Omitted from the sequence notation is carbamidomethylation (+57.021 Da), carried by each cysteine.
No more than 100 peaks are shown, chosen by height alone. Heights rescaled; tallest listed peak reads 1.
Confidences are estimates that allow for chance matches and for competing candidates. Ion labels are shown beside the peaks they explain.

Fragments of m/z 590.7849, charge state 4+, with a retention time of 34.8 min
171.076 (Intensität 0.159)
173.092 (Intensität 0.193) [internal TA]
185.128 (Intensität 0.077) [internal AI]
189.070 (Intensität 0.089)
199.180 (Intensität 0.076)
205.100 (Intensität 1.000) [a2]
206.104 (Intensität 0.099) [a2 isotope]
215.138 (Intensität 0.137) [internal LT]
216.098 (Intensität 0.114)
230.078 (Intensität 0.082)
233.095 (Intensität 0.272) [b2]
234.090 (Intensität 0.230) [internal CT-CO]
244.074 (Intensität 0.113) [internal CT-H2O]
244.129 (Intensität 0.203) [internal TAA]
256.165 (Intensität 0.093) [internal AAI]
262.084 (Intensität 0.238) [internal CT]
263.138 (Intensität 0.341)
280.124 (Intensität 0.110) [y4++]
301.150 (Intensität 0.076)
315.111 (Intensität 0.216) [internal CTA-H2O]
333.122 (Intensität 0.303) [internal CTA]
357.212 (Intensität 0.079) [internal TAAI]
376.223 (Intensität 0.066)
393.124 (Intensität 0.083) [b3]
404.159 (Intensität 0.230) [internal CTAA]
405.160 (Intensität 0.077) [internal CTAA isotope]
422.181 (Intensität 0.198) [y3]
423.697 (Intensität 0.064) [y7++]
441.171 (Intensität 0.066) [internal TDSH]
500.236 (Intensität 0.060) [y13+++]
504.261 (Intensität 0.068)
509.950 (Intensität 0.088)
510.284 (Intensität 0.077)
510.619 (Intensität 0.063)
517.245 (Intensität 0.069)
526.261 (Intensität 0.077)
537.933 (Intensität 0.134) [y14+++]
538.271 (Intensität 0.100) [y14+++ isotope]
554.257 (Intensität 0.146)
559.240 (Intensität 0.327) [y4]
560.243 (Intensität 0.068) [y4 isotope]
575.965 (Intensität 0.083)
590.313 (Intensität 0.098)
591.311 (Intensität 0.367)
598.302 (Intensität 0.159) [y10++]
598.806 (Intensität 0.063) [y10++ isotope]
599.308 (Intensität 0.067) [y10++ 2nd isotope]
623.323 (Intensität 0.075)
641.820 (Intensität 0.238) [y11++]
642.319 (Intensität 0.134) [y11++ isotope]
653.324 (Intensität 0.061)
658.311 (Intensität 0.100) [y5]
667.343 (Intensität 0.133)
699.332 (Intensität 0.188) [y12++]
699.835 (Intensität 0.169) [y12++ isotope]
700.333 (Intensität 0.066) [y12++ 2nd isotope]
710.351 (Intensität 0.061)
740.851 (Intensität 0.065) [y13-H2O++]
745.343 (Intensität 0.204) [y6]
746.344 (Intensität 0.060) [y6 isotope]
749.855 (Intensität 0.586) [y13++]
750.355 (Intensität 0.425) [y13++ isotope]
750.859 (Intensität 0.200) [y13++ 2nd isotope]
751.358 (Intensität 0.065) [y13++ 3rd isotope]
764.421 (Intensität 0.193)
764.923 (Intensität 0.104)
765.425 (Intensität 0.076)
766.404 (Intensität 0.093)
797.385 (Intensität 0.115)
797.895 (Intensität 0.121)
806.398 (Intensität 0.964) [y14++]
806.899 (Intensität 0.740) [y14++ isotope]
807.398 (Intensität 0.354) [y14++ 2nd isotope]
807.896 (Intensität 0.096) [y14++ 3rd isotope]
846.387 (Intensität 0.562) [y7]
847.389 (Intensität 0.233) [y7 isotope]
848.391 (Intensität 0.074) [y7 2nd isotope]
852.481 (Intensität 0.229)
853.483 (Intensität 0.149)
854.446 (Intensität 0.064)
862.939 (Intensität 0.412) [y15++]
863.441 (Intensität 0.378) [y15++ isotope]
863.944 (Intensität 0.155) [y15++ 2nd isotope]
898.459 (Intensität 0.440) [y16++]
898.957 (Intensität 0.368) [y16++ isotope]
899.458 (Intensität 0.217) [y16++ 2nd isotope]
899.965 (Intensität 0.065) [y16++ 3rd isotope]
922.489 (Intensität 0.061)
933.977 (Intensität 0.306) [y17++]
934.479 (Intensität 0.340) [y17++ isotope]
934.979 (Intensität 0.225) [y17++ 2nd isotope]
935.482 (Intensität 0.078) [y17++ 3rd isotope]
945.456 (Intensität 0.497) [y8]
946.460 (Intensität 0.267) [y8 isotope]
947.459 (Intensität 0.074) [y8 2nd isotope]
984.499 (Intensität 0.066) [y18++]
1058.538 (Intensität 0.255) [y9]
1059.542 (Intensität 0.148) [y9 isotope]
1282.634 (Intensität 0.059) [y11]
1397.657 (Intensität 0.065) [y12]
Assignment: TMCTAAILTDSHLVTSVHCSR
Assignment confidence: 99%
Next best: nothing close
Mods: only the fixed ones | Calculated monoisotopic mass: 2359.1083 Da | Precursor error: +0.9 ppm | Matched intensity: 80% | Cleavages seen: 17 of 20 | Species: Nezara viridula | Observed mass: 2359.110 Da

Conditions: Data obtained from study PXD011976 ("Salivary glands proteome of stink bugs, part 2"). The biological material was derived from Nezara viridula. Sample details: material: salivary glands; sex and stage: mature female; extract: soluble protein extract, trypsin digest. Peptides were generated by digestion with trypsin. Note that the instrument was Q Exactive Plus.